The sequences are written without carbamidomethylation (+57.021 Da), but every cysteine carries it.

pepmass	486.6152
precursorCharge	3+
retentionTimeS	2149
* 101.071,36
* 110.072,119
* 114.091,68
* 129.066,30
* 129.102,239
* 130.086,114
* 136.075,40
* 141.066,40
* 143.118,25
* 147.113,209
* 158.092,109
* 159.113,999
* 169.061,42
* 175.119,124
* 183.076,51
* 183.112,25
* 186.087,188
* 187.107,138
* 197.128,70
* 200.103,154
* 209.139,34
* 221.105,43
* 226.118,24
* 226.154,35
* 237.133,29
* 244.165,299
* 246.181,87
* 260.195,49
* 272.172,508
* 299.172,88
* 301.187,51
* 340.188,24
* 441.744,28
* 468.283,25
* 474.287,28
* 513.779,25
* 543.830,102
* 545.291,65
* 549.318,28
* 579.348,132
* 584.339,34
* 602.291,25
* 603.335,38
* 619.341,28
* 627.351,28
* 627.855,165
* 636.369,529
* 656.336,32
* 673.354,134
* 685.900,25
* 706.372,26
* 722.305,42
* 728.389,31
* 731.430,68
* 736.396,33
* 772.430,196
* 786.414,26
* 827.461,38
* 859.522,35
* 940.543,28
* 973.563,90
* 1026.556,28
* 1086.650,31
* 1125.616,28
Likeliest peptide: SVNALNKKEEVVK
Estimated confidence: confident, 99%
Also possible: none found
Mods: none
Precursor mass error: -0.8 ppm
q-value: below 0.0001
Residues the ladder does not order: E10-V11
Fragment assignments: 129.102 (y1-H2O); 130.086 (y1-NH3); 147.113 (y1); 158.092 (int NA-CO); 159.113 (a2); 186.087 (int NA); 187.107 (b2); 246.181 (y2); 299.172 (int NAL); 474.287 (y4); 543.830 (y9++); 579.348 (y10++); 603.335 (y5); 627.855 (y11-NH3++); 636.369 (y11++); 685.900 (y12++); 731.430 (y6); 859.522 (y7); 973.563 (y8); 1086.650 (y9)

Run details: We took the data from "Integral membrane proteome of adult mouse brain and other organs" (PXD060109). Sample origin: Mus musculus. enzyme=trypsin.